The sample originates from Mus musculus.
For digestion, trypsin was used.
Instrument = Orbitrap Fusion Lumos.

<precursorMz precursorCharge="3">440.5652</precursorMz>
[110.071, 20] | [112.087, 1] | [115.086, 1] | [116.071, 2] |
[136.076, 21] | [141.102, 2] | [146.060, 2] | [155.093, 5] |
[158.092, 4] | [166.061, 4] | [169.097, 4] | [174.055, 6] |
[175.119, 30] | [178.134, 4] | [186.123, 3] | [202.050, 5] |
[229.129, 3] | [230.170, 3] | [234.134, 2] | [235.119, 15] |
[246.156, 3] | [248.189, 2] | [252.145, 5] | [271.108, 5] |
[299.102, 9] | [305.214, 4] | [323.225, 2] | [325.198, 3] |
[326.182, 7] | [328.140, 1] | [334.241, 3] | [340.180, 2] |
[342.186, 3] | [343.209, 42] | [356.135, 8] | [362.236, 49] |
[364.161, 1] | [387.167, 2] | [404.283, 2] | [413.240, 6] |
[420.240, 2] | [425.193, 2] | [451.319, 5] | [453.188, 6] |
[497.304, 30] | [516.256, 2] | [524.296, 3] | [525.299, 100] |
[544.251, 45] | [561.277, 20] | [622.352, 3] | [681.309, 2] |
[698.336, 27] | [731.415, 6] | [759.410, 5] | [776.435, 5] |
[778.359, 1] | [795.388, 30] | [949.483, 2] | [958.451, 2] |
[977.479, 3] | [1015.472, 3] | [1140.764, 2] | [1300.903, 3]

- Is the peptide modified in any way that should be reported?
  Yes. Modification entry: a TMTpro tag on the N-terminus and dioxidation on W5.

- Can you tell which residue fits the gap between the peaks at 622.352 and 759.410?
  The gap comes to 137.058. The residue that fits is histidine (H), residue mass 137.059.

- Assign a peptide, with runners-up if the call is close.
  (tmtpro)-GYPHW(diox)PAR (confidence 90%)

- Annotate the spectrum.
  y1 at 175.12, y2 at 246.16, y3 at 343.21, y4 at 561.28, y5 at 698.34, y6 at 795.39, y7 at 958.45, b1 at 362.24, b2 at 525.30, b3 at 622.35, b4 at 759.41, b5 at 977.48, y1-NH3 at 158.09, y2-NH3 at 229.13, y3-H2O at 325.20, y3-NH3 at 326.18, y4-NH3 at 544.25, y5-NH3 at 681.31, y6-NH3 at 778.36, a1 at 334.24, a2 at 497.30, a4 at 731.42, a5 at 949.48, internal PA-CO at 141.10, internal PA at 169.10, internal PH at 235.12, internal HW(diox)-CO at 328.14, internal HW(diox) at 356.14, internal W(diox)PA at 387.17, internal PHW(diox) at 453.19, immonium H at 110.07, immonium R-NH3 at 112.09, immonium Y at 136.08, cleaved tag at 305.21

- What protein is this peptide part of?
  PC4 and SFRS1-interacting protein (Psip1, Q99JF8), residues 17 to 24; the same sequence is also encoded elsewhere (other genes: 3).

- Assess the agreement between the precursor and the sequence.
  By calculation the m/z is 440.5654, which means an error of -0.4 ppm.